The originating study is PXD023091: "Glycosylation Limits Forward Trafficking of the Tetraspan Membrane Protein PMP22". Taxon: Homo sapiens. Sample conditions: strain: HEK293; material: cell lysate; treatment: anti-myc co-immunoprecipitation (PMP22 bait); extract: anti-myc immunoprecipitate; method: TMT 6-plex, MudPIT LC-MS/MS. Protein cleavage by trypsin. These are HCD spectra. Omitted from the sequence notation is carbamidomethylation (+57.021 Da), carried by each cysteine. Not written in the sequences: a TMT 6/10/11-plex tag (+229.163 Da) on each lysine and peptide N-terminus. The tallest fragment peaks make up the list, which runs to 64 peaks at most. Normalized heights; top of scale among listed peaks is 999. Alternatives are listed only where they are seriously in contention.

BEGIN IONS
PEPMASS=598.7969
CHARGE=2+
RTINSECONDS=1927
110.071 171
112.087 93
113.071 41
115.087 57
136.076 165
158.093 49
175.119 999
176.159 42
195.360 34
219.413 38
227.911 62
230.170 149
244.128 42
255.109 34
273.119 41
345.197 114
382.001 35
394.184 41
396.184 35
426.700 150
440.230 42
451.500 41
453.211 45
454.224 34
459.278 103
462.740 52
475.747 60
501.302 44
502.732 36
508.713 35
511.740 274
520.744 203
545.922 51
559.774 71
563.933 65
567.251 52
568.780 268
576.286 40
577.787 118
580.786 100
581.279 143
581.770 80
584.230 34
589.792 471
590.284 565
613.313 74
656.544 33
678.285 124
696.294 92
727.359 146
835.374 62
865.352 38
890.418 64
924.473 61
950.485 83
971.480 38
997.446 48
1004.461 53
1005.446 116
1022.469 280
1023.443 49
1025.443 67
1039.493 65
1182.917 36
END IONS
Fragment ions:
* 175.119 = y1+ +R
* 453.211 = y3+ +YD
* 567.251 = y4+ +N
* 696.294 = y5+ +E
* 426.700 = y6++ +R
* 345.197 = b1+ +D
* 501.302 = b2+ +R
* 454.224 = b5++ +ENY
* 1022.469 = b6+ +D
* 511.740 = b6++
* 158.093 = y1-NH3+
* 273.119 = y2-NH3+
* 678.285 = y5-H2O+
* 835.374 = y6-NH3+
* 613.313 = b3-NH3+
* 727.359 = b4-NH3+
* 890.418 = b5-NH3+
* 1004.461 = b6-H2O+
* 1005.446 = b6-NH3+
* 502.732 = b6-H2O++
* 589.792 = precursor-H2O++
* 590.284 = precursor-NH3++
* 112.087 = imm. R-NH3
* 136.076 = imm. Y
* 230.170 = cleaved tag
Proposed sequence: DRENYDR, 0.99
Modifications: only the fixed ones
Chemical formula: C46[13C]4H78N15[15N]O18
Calculated mass: 1195.5785 Da
Precursor error: +0.7 ppm
Intensity explained: 62%
Backbone bonds with an ion: 6 of 6
Organism: Homo sapiens
Neutral mass: 1195.579 Da